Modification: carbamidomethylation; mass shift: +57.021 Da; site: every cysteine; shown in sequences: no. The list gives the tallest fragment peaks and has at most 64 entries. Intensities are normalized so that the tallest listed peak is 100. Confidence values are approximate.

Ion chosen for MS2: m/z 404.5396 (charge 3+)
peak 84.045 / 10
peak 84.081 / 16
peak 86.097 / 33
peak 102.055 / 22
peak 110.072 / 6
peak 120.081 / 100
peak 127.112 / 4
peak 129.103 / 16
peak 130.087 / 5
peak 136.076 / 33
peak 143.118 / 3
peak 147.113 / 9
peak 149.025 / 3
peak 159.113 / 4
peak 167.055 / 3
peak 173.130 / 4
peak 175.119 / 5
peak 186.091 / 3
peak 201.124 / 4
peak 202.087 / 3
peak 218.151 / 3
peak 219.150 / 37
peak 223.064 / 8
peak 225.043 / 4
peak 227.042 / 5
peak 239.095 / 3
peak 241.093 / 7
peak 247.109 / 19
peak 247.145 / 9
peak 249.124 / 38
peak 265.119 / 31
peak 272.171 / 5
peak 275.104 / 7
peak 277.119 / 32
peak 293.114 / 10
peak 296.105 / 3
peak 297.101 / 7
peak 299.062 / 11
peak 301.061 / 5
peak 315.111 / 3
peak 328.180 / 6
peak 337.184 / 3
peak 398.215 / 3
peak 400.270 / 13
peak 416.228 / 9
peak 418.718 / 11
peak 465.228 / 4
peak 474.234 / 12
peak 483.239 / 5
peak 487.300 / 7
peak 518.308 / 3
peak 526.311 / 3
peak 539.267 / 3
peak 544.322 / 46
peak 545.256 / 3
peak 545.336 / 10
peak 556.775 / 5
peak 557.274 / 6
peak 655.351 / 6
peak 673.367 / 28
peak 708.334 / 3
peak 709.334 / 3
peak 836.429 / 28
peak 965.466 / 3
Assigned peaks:
mz,ion
84.045,imm E-H2O
84.081,imm K-NH3
102.055,imm E
120.081,imm F
129.103,y1-H2O
130.087,y1-NH3
136.076,imm Y
147.113,y1
219.150,a2
247.145,b2
249.124,int(FE-CO)
265.119,int(EY-CO)
275.104,int(EY-H2O)
277.119,int(FE)
293.114,int(EY)
328.180,y6-H2O²⁺
337.184,y6²⁺
398.215,int(GSPR)
400.270,y3
418.718,y7²⁺
474.234,y8-H2O²⁺
483.239,y8²⁺
487.300,y4
526.311,y5-H2O
544.322,y5
556.775,y9²⁺
557.274,y9²⁺ M+1
655.351,y6-H2O
673.367,y6
836.429,y7
965.466,y8
Rank 1: VFEYEGSPRK
Reliability: confident, 99%
Mods: none
Elemental formula: C55H82N14O17
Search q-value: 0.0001
Neutral mass: 1210.597 Da
Order not fixed by the main ion series: P8-R9

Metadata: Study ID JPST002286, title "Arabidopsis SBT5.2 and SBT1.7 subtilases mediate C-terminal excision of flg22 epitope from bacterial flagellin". Recorded for this sample: organism: Arabidopsis thaliana; strain: Columbia; material: submerged culture medium; genotype: wild type; medium: B5 liquid medium with 1% sucrose; extract: Lys-C/trypsin digest. Enzyme used for proteolysis: trypsin. MS2 spectra: HCD, acquired on Q Exactive.